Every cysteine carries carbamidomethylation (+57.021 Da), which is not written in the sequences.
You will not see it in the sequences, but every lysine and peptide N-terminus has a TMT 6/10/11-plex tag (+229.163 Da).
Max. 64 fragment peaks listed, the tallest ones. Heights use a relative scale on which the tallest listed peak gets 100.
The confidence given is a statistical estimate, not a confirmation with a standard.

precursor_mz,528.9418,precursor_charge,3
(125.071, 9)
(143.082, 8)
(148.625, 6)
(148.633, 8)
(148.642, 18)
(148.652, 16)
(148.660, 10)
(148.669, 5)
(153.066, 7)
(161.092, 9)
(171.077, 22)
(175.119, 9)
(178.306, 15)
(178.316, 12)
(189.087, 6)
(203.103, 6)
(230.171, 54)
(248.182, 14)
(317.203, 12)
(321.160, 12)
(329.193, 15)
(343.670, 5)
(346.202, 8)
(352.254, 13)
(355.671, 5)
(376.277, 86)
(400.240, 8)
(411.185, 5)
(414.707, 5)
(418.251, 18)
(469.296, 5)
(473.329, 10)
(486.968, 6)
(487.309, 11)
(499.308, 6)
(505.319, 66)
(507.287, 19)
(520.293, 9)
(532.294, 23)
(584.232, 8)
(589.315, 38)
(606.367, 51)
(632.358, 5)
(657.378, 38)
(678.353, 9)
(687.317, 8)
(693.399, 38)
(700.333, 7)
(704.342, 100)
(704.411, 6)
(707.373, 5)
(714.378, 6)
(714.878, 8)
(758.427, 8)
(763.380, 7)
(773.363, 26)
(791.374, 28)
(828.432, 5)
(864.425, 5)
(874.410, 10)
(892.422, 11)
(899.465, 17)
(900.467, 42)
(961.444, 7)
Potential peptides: {"STNGDSTSTEK": 0.99}
Modified residues: only the fixed ones; Elemental formula: C58[13C]8H111N15[15N]2O27; Theoretical neutral mass: 1583.8044 Da; Error: -0.5 ppm; Backbone bonds with an ion: 10 of 10; Measured neutral mass: 1583.804 Da; Order not fixed by the main ion series: none
Ions assigned: 161.092 (internal-ST-28) | 171.077 (internal-ST-18) | 189.087 (internal-ST) | 230.171 (tag ion) | 317.203 (b1) | 376.277 (y1) | 400.240 (b2-18) | 418.251 (b2) | 487.309 (y2-18) | 505.319 (y2) | 532.294 (b3) | 589.315 (b4) | 606.367 (y3) | 687.317 (b5-17) | 693.399 (y4) | 704.342 (b5) | 763.380 (a6) | 773.363 (b6-18) | 791.374 (b6) | 864.425 (a7) | 874.410 (b7-18) | 892.422 (b7) | 961.444 (b8-18)

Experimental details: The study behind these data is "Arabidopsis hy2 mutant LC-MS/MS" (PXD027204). Sample species: Arabidopsis thaliana. Sample conditions: strain: Col-4; material: seedlings; genotype: wild type; medium: half-strength Murashige and Skoog, 1% sucrose, agar; fraction: 5. Proteolysis was carried out with trypsin. Mass spectrometer Orbitrap Fusion Lumos, fragmentation HCD.